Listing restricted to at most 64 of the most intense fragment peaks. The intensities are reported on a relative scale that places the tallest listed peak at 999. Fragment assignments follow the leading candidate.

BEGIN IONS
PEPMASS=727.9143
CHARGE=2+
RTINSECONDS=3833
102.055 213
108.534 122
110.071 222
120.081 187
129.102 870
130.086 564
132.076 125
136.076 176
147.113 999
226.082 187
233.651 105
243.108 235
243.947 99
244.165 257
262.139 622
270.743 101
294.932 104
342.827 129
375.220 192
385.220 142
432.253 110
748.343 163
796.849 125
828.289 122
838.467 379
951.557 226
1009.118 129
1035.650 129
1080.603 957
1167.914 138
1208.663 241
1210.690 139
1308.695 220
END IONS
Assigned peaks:
* 102.055 = a1
* 129.102 = y1-H2O
* 130.086 = y1-NH3
* 147.113 = y1
* 262.139 = y2
* 375.220 = y3
* 385.220 = b3
* 838.467 = b8
* 951.557 = b9
* 1080.603 = b10
* 1308.695 = b12
Assignment: EVRPGVSLLELDK
Match probability: 0.99
Other possibilities: none close
Formula: C64H111N17O21; Monoisotopic mass: 1453.8140 Da; Precursor error: +0.0 ppm; Bonds covered: 6 of 12; From protein: Methionine aminopeptidase (map, P56102); Position in protein: 31-43; Protein's organism: Helicobacter pylori

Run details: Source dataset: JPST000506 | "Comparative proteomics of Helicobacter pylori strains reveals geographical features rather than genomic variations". Sample details: organism: Helicobacter pylori. Digestion enzyme: trypsin.